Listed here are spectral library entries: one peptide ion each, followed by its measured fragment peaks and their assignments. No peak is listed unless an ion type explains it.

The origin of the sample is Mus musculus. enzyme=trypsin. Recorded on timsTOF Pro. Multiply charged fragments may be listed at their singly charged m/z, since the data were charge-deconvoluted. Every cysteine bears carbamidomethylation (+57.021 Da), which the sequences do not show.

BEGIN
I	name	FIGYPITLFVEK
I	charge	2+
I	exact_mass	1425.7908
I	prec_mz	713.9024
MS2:
233.164 10.2% a2
261.159 9.1% b2
294.180 1.9% int PIT-H2O
312.189 2.2% int PIT
318.180 23.5% b3
362.207 2.5% int TLF
375.221 2.8% y3
425.275 4.5% int PITL
453.249 21.5% a4
461.275 2.7% int TLFV
481.242 5.2% b4
504.278 1.5% y4-H2O
522.290 10.3% y4
572.345 9.6% int PITLF
635.374 4.0% y5
671.408 8.0% int PITLFV
704.899 3.2% parent-H2O^2+
718.413 1.3% y6-H2O
792.424 3.4% b7
849.508 6.0% y7
928.550 1.1% y8-H2O
946.559 100.0% y8
1109.622 5.9% y9
1166.642 34.5% y10
1279.726 2.3% y11
END
P(correct): 0.99

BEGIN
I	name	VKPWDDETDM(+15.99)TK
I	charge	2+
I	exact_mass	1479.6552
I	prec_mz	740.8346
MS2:
228.171 1.6% b2
256.144 1.5% int PW-CO
284.138 1.2% int PW
395.195 2.3% y3
399.165 1.0% int PWD
510.219 1.4% y4
514.193 1.5% int PWDD
611.270 2.2% y5
791.337 1.0% y7-CH4SO
855.339 3.0% y7
906.367 1.8% y8-CH4SO
970.364 8.8% y8
1156.443 3.9% y9
1189.498 12.9% y10-CH4SO
1235.486 2.5% y10-H2O
1253.495 100.0% y10
1317.595 2.7% y11-CH4SO
1363.586 1.9% y11-H2O
1381.588 13.9% y11
1480.659 98.7% parent
END
P(correct): 0.99